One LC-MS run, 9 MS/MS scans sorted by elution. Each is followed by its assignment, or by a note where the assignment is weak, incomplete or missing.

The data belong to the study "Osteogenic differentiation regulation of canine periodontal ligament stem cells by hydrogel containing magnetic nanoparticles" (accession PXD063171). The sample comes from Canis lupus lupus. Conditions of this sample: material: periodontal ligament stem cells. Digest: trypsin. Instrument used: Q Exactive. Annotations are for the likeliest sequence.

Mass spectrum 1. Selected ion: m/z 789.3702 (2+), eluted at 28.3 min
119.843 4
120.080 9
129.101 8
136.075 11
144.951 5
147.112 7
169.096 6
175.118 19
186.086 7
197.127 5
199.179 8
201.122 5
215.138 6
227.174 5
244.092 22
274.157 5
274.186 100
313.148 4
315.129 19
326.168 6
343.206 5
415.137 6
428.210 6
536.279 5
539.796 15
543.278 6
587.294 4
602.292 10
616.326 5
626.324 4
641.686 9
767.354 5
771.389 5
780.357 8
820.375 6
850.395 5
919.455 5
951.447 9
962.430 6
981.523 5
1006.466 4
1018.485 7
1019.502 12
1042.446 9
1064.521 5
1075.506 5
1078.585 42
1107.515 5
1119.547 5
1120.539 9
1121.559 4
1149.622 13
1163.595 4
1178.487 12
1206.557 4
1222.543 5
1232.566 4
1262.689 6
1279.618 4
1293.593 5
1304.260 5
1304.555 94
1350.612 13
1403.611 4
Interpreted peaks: y2 (274.186), b11 (1304.555), y1 (175.118), internal-GQE (315.129), immonium F (120.080), y8 (951.447), b9 (1042.446), precursor-18^2 (780.357), internal-GQ (186.086), internal-LT (215.138), b3 (415.137), internal-LT-18 (197.127), y7 (850.395), y4 (536.279), y9 (1064.521), b7-18 (767.354), b12 (1403.611), y10 (1163.595)
Likeliest peptide: C[Pyro-carbamidomethyl]RDVLTGQEFDVR
Est. probability: 0.70

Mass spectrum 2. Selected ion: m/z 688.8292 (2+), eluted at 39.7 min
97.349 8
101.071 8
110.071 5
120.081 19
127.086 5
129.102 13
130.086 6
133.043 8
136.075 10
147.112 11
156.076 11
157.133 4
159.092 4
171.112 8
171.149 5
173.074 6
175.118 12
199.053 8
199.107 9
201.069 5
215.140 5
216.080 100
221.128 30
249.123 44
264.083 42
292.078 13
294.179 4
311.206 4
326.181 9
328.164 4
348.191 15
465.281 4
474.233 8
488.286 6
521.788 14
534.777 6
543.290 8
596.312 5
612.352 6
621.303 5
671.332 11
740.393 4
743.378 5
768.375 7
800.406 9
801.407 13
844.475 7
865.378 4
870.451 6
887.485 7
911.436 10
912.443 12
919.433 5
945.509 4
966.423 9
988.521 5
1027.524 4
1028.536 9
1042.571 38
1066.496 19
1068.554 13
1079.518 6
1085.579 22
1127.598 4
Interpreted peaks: a2 (264.083), y8 (1085.579), immonium F (120.081), b2 (292.078), y1-18 (129.102), y8-17 (1068.554), y1 (147.112), y8^2 (543.290), internal-PTFQ (474.233), immonium Q (101.071), a1 (133.043), y8-17^2 (534.777), y6-17 (870.451), y4 (612.352), y1-17 (130.086), y7 (988.521), internal-PTFQF (621.303), y3 (465.281)
Likeliest peptide: C[Carbamidomethyl]MPTFQFFK[Carbamyl]K
Est. probability: 0.90

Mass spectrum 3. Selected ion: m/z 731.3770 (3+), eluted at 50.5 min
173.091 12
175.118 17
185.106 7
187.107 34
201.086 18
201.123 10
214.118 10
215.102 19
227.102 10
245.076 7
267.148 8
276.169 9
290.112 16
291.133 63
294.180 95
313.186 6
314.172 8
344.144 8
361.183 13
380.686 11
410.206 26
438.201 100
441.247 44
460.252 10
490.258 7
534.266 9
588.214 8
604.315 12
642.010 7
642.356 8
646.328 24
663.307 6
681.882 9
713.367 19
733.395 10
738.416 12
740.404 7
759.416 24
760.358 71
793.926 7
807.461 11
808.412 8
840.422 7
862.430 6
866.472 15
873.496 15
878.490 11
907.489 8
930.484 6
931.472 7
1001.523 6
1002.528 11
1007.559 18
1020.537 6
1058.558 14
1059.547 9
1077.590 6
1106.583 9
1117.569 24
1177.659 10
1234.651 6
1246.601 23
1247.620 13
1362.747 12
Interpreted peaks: y6 (760.358), y13-18^2 (713.367), y1 (175.118), b10 (1058.558), y9+i (1002.528), y6^2 (380.686), y4 (534.266), y9 (1001.523), y5 (663.307), y8 (930.484)
Likeliest peptide: GDTTMLKPTLMAAVPEIMDR via the M+2 peak
Est. probability: 0.70

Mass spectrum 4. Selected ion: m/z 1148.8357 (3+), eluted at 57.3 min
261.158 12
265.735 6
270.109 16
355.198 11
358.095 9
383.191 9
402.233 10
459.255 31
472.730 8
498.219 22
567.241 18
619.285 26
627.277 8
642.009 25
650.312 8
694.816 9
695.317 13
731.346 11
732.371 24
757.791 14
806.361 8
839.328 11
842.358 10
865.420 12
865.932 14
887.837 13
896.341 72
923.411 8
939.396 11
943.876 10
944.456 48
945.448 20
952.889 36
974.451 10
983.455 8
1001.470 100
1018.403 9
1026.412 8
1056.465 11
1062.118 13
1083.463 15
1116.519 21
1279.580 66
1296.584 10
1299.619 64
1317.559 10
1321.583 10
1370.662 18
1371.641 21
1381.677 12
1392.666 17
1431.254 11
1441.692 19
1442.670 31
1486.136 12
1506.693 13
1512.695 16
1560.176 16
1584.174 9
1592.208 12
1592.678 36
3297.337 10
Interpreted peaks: y10 (1001.470), y12 (1279.580), y9 (944.456), y5 (459.255), y6 (619.285), y7 (732.371), internal-PDGLD (498.219), y13 (1392.666), internal-PDG (270.109), y14 (1506.693), b2 (261.158), y27^2 (1486.136), b30 (3297.337), y4 (402.233), internal-PDGL (383.191), b18^2 (1026.412), y9^2 (472.730), y10-18 (983.455)
Likeliest peptide: LFPDGLDQTDM[Oxidation]HGDSEYNIMFGPDIC[Carbamidomethyl]GPGTK via the M+1 peak
Est. probability: 0.80
Runners-up: LFP[Oxidation]DGLDQTDMHGDSEYNIMFGPDIC[Carbamidomethyl]GPGTK via the M+1 peak 0.05
Too few site-determining ions to place the modification firmly.

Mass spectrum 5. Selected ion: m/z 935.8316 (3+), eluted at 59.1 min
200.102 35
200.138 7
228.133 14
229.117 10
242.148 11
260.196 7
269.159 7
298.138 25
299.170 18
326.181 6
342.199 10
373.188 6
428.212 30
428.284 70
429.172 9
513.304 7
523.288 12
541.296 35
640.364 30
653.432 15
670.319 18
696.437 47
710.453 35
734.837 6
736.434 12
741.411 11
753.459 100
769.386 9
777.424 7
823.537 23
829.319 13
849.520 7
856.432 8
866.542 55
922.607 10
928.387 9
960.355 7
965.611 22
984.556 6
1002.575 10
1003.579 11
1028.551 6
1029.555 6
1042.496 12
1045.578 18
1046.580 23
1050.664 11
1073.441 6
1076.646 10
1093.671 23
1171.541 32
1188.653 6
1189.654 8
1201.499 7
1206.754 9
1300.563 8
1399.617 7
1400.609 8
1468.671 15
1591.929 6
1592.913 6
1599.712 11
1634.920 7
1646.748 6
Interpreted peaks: y7 (753.459), y4 (428.284), y8 (866.542), y6 (696.437), b2 (200.102), b5 (541.296), b11 (1171.541), b6 (640.364), b4 (428.212), internal-EPA (298.138), y10 (1093.671), y9 (965.611), b3 (299.170), internal-PAEMIQ (670.319), b14 (1468.671), internal-QV (228.133), b10 (1042.496), b5-18 (523.288), y7-17 (736.434), b15 (1599.712), internal-IQ (242.148), b7 (741.411), y10-17 (1076.646), internal-VE (229.117), internal-VEI (342.199), y11 (1206.754), b8 (856.432), y8-17 (849.520), a5 (513.304), internal-QV-28 (200.138), y15 (1634.920), internal-PK[Carbamyl] (269.159), y2 (260.196), internal-GPK[Carbamyl] (326.181), internal-MIQ (373.188)
Likeliest peptide: AQVEIVTDGEEPAEMIQVLGPK[Carbamyl]PALK
Est. probability: 0.90

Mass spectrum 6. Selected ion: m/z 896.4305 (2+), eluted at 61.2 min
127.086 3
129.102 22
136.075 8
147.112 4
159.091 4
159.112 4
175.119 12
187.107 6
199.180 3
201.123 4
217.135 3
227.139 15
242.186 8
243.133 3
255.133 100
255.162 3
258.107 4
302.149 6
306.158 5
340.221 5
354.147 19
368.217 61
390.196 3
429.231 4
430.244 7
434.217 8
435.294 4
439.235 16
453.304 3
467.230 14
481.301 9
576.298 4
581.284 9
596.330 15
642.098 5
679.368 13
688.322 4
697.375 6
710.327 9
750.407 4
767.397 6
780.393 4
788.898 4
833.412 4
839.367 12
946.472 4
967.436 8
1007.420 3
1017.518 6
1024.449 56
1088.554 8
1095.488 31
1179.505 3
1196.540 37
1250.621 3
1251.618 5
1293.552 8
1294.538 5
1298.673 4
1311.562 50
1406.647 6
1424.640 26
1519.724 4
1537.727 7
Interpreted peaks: b2 (255.133), b3 (368.217), y9 (1024.449), y12 (1311.562), y11 (1196.540), y10 (1095.488), y13 (1424.640), a2 (227.139), b5 (596.330), b6-18 (679.368), y1 (175.119), y7 (839.367), b4 (481.301), y6 (710.327), y5 (581.284), y12-18 (1293.552), y4 (434.217), y8 (967.436), y14 (1537.727), b6 (697.375), y12-17 (1294.538), y2 (306.158), a3 (340.221), b7-18 (750.407), y14-18 (1519.724), internal-QE (258.107), a4 (453.304), y11-17 (1179.505), y9-17 (1007.420)
Likeliest peptide: [Delta:H(2)C(2)]-LDILDTAGQEEFGAMR
Est. probability: 0.90

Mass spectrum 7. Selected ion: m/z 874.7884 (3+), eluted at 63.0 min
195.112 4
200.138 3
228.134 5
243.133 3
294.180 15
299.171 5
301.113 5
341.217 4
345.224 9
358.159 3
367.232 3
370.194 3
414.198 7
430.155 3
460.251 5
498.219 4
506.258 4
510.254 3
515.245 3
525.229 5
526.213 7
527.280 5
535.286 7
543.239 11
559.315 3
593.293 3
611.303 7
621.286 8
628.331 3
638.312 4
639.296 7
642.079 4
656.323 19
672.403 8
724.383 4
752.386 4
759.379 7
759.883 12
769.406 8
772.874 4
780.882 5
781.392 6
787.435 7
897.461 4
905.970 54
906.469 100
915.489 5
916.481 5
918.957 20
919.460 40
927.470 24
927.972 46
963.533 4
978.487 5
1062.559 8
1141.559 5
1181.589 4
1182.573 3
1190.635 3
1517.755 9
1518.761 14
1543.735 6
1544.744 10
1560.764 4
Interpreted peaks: -
Likeliest peptide: unassigned

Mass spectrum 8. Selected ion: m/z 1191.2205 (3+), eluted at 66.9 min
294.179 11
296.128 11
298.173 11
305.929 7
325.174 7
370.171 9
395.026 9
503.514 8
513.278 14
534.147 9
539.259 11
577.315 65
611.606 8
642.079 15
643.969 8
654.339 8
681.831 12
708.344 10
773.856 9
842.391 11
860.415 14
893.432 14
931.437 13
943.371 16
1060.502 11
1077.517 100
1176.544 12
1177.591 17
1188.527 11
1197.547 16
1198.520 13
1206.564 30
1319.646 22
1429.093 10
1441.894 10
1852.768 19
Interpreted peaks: y9 (1077.517), y4 (577.315), b11 (1177.591), y21^2 (1197.547), b8 (860.415), y7 (893.432), b9 (931.437), y21-18^2 (1188.527), y9^2 (539.259), y2 (294.179), b10-18 (1060.502), b8-18 (842.391), internal-PIS (298.173), y5 (708.344), internal-PSAN (370.171)
Likeliest peptide: IGYNPDTVAFVPISGWN[Deamidated]GDNM[Oxidation]LDPSANMPWFK via the M+1 peak
Est. probability: 0.55
Runners-up: IGYNPDTVAFVPISGWNGDNM[Oxidation]LDPSANMPWFK via the M+2 peak 0.20; IGYNPDTVAFVPISGWNGDN[Deamidated]M[Oxidation]LDPSANMPWFK via the M+1 peak 0.10
Deamidation and a 13C precursor both add about 1 Da.

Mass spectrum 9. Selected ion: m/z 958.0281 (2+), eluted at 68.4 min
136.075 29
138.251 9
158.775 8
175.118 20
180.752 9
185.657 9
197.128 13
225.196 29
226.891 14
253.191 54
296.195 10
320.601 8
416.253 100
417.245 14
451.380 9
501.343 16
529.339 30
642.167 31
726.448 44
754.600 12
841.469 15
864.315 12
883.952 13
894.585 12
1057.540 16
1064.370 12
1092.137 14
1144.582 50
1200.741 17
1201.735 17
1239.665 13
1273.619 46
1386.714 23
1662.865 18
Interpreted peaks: b3 (416.253), b2 (253.191), y10 (1144.582), y11 (1273.619), y6 (726.448), b4 (529.339), a2 (225.196), immonium Y (136.075), y12 (1386.714), y1 (175.118), y14 (1662.865), y9 (1057.540), a4 (501.343), y7 (841.469), y3 (417.245), internal-PV (197.128)
Likeliest peptide: [Delta:H(2)C(2)]-LLYLLESTDDPVIIER
Est. probability: 0.80